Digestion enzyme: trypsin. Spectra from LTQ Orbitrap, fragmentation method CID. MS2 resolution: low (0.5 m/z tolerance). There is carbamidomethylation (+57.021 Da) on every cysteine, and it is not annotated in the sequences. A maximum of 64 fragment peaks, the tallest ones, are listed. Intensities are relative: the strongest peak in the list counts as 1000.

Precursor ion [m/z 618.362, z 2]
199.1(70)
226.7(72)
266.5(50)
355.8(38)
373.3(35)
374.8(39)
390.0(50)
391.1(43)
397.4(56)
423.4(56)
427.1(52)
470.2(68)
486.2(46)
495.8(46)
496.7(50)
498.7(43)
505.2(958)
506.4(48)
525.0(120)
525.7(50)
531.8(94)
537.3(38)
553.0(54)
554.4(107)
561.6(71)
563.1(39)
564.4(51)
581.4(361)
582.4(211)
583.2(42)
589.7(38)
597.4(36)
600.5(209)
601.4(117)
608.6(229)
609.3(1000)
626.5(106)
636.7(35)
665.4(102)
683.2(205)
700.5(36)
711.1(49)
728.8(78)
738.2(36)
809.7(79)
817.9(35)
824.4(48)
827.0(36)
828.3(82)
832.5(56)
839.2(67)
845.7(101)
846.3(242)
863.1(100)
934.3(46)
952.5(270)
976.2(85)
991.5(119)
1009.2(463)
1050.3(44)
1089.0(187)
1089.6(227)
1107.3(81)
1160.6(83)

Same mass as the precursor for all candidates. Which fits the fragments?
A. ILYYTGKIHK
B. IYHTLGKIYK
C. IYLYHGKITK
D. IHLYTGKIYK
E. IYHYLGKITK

Choice A (ILYYTGKIHK). The number of matched b and y ions is 16 for A, 4 for B, 7 for C, 4 for D and 2 for E.

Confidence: 99%
Annotation:
- a2, 199.1
- b3, 390.0
- y8^2, 505.2
- y4 or a4, 525.0
- precursor-H2O^2, 609.3
- y6-H2O, 665.4
- y6, 683.2
- b6, 711.1
- y7-H2O, 828.3
- b7, 839.2
- y7, 846.3
- b8-H2O, 934.3
- b8, 952.5
- y8-H2O, 991.5
- y8, 1009.2
- b9, 1089.6